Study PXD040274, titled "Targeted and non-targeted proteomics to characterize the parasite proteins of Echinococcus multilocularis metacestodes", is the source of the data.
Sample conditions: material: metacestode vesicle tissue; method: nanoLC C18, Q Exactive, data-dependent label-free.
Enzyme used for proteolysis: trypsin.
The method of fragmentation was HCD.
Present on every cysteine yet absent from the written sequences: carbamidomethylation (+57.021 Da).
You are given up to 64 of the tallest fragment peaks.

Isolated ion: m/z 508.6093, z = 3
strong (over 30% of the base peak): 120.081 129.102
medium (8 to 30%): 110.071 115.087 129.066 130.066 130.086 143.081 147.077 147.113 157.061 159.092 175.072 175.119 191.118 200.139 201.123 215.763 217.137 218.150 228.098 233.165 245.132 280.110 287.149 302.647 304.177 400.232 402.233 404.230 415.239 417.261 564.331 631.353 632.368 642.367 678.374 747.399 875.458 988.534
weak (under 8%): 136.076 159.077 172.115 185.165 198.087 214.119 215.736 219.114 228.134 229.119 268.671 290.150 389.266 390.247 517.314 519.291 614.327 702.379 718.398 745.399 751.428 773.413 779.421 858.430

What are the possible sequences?
FRIFNTNNLWAK, 0.99

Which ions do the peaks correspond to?
120.08,immonium F
129.10,y1-H2O
130.09,y1-NH3
147.11,y1
159.09,immonium W
200.14,y2-H2O
201.12,y2-NH3
218.15,y2
228.13,int(NL)
287.15,b2-NH3
304.18,b2
389.27,a3
400.23,b3-NH3
404.23,y3
417.26,b3
517.31,y4
564.33,b4
614.33,y5-NH3
631.35,y5
678.37,b5
745.40,y6
751.43,a6
779.42,b6
875.46,b7-H2O

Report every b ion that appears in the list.
b2, b3, b4, b5 and b6.

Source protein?
UTP--glucose-1-phosphate uridylyltransferase (EmuJ_000843500, A0A068Y7S5), residues 323 to 334.

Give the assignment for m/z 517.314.
The ion y4 gives the peak at m/z 517.314; it corresponds to the last 4 residues (LWAK), charge 1+.